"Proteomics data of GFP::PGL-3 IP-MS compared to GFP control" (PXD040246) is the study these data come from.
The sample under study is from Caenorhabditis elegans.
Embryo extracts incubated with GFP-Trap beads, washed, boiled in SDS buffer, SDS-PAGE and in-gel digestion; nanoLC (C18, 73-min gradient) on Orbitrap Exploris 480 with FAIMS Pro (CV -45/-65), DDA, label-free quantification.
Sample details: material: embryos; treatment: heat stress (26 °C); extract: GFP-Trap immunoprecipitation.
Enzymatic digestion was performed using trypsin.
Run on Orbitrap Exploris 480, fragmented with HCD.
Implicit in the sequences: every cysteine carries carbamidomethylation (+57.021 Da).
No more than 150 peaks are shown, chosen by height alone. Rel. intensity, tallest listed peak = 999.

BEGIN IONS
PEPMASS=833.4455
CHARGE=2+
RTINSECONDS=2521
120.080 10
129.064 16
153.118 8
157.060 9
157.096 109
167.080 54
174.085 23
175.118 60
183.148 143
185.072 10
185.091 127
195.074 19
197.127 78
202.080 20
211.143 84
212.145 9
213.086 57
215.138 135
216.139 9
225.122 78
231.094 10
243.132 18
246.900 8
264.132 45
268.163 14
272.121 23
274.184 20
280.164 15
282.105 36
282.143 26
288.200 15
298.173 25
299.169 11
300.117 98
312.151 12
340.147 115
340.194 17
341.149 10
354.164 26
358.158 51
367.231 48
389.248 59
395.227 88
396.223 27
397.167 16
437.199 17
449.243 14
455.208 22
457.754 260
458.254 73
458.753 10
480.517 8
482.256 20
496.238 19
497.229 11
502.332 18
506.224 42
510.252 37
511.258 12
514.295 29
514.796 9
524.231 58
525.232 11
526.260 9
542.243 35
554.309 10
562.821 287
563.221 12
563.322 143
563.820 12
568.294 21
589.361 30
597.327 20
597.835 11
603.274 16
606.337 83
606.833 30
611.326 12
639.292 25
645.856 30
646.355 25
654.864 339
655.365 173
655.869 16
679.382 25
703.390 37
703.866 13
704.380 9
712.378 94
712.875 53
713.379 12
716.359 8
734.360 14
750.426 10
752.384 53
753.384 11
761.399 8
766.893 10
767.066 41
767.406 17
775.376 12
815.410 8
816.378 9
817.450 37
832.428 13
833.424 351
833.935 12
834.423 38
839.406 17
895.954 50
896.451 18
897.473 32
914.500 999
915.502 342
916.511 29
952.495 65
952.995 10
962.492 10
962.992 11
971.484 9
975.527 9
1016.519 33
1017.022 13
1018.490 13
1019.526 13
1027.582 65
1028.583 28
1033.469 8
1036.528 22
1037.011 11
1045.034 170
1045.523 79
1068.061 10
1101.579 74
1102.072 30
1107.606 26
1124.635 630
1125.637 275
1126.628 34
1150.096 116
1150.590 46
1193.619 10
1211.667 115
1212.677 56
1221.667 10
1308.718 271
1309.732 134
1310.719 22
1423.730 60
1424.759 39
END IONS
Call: EIDPSPLPNNSITIR - confident, 99%
Mods: none
Molecular formula: C72H120N20O25
Monoisotopic mass: 1664.8733 Da
Share of listed intensity explained: 75%
Protein: Mitotic checkpoint protein bub-3 (bub-3, Q9XWH0)
Neutral mass: 1664.876 Da
Residues whose order the peaks leave open: E1-I2
Peak identities:
157.096 → int. PS-CO
167.080 → int. PS-H2O
174.085 → int. NS-CO
175.118 → y1
183.148 → int. PL-CO
185.091 → int. PS
202.080 → int. NS
211.143 → int. PL
212.145 → int. PL isotope
213.086 → int. DP
215.138 → a2
216.139 → a2 isotope
225.122 → b2-H2O
243.132 → b2
264.132 → int. PSP-H2O
280.164 → int. SPL-H2O
282.105 → int. DPS-H2O
282.143 → int. PSP
288.200 → y2
298.173 → int. SPL
300.117 → int. DPS
340.147 → b3-H2O
341.149 → b3-H2O isotope
358.158 → b3
389.248 → y3
395.227 → int. PSPL
397.167 → int. DPSP
437.199 → b4-H2O
449.243 → y8-NH3^2
455.208 → b4
457.754 → y8^2
458.254 → y8^2 isotope
458.753 → y8^2 2nd isotope
502.332 → y4
514.295 → y9^2
514.796 → y9^2 isotope
524.231 → b5-H2O
525.232 → b5-H2O isotope
526.260 → int. PNNSI
542.243 → b5
554.309 → y10-NH3^2
562.821 → y10^2
563.322 → y10^2 isotope
563.820 → y10^2 2nd isotope
589.361 → y5
597.327 → y11-H2O^2
606.337 → y11^2
639.292 → b6
645.856 → y12-H2O^2
646.355 → y12-H2O^2 isotope
654.864 → y12^2
655.365 → y12^2 isotope
655.869 → y12^2 2nd isotope
703.866 → y13-NH3^2
712.378 → y13^2
712.875 → y13^2 isotope
713.379 → y13^2 2nd isotope
734.360 → b7-H2O
752.384 → b7
753.384 → b7 isotope
817.450 → y7
897.473 → y8-NH3
914.500 → y8
915.502 → y8 isotope
916.511 → y8 2nd isotope
1027.582 → y9
1028.583 → y9 isotope
1107.606 → y10-NH3
1124.635 → y10
1125.637 → y10 isotope
1211.667 → y11
1212.677 → y11 isotope
1308.718 → y12
1309.732 → y12 isotope
1423.730 → y13